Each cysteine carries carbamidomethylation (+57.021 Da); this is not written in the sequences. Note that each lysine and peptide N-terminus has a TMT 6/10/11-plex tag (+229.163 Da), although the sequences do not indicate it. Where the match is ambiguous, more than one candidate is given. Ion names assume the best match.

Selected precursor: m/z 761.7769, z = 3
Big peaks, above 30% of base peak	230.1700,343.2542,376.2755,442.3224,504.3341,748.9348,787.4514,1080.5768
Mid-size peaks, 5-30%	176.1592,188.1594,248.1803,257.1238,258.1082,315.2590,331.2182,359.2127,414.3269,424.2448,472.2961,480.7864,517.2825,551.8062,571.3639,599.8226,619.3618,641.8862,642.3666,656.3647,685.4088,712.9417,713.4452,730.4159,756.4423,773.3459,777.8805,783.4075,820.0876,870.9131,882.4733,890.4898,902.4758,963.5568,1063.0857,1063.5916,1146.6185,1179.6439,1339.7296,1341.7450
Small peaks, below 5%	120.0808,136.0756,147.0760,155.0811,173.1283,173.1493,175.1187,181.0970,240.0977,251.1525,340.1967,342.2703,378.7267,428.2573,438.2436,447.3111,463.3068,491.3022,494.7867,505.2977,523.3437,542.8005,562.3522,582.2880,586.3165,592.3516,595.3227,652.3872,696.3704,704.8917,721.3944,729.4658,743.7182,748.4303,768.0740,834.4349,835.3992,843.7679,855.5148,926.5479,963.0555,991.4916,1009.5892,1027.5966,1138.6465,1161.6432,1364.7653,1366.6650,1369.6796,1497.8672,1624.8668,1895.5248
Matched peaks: 230.1700 tag ion; 331.2182 a1; 359.2127 b1; 376.2755 y1; 447.3111 y2; 472.2961 b2; 504.3341 y3; 571.3639 b3; 619.3618 y4; 641.8862 b10^2; 642.3666 y17^3; 685.4088 b4; 748.9348 b12^2; 756.4423 b5; 787.4514 y6; 855.5148 b6; 890.4898 b15^2; 902.4758 y7; 926.5479 b7; 963.0555 y17^2; 963.5568 y17^2 isotope; 1009.5892 b8-H2O; 1027.5966 b8
Ranked matches: {"ELVNAVATVRVDPADGAK": "secure, 99%"}
Elemental formula: C94[13C]8H173N25[15N]2O31
Protein match: Ankyrin repeat domain-containing protein SOWAHC (SOWAHC, Q53LP3)
Protein positions: 58-75
Species: Homo sapiens
Residues the ladder does not order: V9-R10, P13-A14
Looks chimeric with: IVPTVYEDK, 2+, precursor 761.45. Ions: 442.3224 b2; 491.3022 y2; 783.4075 y4; 882.4733 y5; 1080.5768 y7; 1146.6185 b8; 1179.6439 y8

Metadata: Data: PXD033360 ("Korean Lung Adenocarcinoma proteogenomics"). The sample was taken from Homo sapiens. Experimental condition: material: lung tissue; clinical group: never-smoker lung adenocarcinoma without EGFR or ALK alteration; extract: tryptic peptides, high-pH reversed-phase fraction, global proteome; fraction: 3. Digestion was done with trypsin. Measured on Q Exactive (HCD).